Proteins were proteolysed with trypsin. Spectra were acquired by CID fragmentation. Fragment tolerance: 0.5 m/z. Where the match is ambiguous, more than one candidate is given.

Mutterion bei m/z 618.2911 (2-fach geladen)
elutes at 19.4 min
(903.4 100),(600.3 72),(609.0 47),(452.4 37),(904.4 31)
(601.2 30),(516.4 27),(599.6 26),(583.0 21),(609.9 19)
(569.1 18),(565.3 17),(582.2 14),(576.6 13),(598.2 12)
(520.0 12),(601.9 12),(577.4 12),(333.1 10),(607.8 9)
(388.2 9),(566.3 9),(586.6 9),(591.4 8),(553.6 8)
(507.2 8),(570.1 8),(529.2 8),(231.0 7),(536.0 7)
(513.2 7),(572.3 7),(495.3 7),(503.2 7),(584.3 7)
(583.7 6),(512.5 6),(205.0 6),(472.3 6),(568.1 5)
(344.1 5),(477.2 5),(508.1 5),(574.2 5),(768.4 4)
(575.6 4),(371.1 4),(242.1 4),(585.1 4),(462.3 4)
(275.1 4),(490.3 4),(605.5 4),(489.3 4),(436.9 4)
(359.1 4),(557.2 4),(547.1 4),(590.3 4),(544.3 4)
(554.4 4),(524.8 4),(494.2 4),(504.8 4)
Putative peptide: GFQPGGSQTNSR (90%)
Mods: none
Elemental formula: C50H78N18O19
Error: -1.1 ppm
Backbone bonds with an ion: 4 of 11
Annotated peaks:
* 205.0 = b2
* 333.1 = b3
* 359.1 = y3-NH3
* 452.4 = y9++
* 477.2 = y4
* 516.4 = y10++
* 544.3 = b6
* 609.0 = parent-H2O++
* 903.4 = y9
* 904.4 = y9 13C